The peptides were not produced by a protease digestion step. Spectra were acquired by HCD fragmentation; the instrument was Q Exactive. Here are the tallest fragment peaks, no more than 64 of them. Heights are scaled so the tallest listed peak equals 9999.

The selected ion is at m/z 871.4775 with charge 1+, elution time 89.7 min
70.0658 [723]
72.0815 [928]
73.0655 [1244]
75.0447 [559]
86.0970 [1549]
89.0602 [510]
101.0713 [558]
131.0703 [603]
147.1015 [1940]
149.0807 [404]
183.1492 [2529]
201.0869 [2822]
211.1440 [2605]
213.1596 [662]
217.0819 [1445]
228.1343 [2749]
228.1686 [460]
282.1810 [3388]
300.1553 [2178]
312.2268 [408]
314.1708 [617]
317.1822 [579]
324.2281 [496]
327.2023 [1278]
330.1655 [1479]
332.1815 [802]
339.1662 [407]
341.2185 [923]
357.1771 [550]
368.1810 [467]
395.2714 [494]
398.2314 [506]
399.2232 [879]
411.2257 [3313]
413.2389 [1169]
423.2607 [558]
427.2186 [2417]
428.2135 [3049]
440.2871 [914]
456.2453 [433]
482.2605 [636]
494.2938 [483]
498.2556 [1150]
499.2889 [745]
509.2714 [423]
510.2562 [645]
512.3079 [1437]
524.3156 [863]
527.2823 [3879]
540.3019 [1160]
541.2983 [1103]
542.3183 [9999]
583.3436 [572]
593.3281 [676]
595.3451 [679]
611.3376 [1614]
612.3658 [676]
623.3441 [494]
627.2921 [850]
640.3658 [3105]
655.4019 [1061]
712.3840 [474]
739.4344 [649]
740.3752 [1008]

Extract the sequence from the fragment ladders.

Precursor (1+) at m/z 871.4775: neutral mass 870.470 Da.

y series from the C-terminal end, starting value H2O + H+ (19.018):
y? 332.1815: +313.1637 = an unresolved gap
y? 542.3183: +210.1368 = a gap that may be L/I + P (this step gives no order)
y? 655.4019: +113.0836 = L/I
Whole peptide (MH+) minus the last y ion: 216.08 = a gap that may be C + L/I, or D + T, or E + S (this step gives no order)

With a proton (1.007) as the starting point, the b ladder from the N-terminus reads:
b2 217.0819: +216.0746 = a gap that may be C + L/I, or D + T, or E + S (this step gives no order)
b3 330.1655: +113.0836 = L/I
b4 427.2186: +97.0531 = P
b5 540.3019: +113.0833 = L/I
b6 611.3376: +71.0357 = A
b7 740.3752: +129.0376 = E
Gap between the last b ion and the whole peptide (MH+, less water): 113.09 = L/I

What the steps support is {216.0746}LPLAEL; they leave the rest open. L is written for L/I.

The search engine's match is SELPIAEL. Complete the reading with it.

216.0746: SE, 216.075 by calculation
The whole peptide comes to 870.470 Da, against 870.470 measured.

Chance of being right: 0.85
Next best: TDLPLALE (confidence 0.15)
Annotated peaks for the leading candidate:
542.3183,y5
282.1810,internal PIA
411.2257,internal PIAE
427.2186,b4
611.3376,b6
86.0970,immonium L/I
330.1655,b3
217.0819,b2
512.3079,a5
540.3019,b5
655.4019,y6
740.3752,b7
399.2232,a4
332.1815,y3
70.0658,immonium P
593.3281,b6-H2O
314.1708,y3-H2O
583.3436,a6
324.2281,internal LPI
712.3840,a7